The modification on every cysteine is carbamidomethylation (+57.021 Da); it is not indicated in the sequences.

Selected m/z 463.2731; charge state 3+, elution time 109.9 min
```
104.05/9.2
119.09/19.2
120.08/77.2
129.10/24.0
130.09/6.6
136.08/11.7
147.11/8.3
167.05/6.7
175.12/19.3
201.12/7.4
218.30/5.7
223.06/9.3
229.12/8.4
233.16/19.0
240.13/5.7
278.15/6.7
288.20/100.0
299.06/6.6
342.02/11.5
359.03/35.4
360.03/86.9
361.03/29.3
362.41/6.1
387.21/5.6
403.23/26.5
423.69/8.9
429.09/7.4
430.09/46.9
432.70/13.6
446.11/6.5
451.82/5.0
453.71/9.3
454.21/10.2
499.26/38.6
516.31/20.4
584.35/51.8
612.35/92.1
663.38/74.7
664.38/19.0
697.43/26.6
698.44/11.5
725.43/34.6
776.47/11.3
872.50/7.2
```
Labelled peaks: {"y1": 175.12, "y2": 288.20, "y3": 403.23, "y4": 516.31, "y5": 663.38, "y6": 776.47, "b5": 499.26, "b6": 612.35, "b7": 725.43, "b8": 872.50, "a6": 584.35, "internal-DL-28": 201.12, "internal-DL": 229.12, "immonium F": 120.08}
Hits:
1) RDLGGLIFIDLR (0.99)
Formula: C63H106N18O17
Calculated monoisotopic mass: 1386.7983 Da
Backbone bonds with an ion: 7 of 11
Source protein: Aspartate--tRNA(Asp/Asn) ligase (aspS, A0ABM5LZS3)
Organism: Bacillus atrophaeus
Measured neutral mass: 1386.797 Da

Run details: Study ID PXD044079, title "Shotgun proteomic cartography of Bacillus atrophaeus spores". Organism(s): Bacillus atrophaeus ATCC 9372. Recorded for this sample: strain: ATCC 9372; material: spores; extract: SDS-PAGE single band, trypsin digest. The proteins had been digested by trypsin. Measurements were performed with Q Exactive HF as the instrument.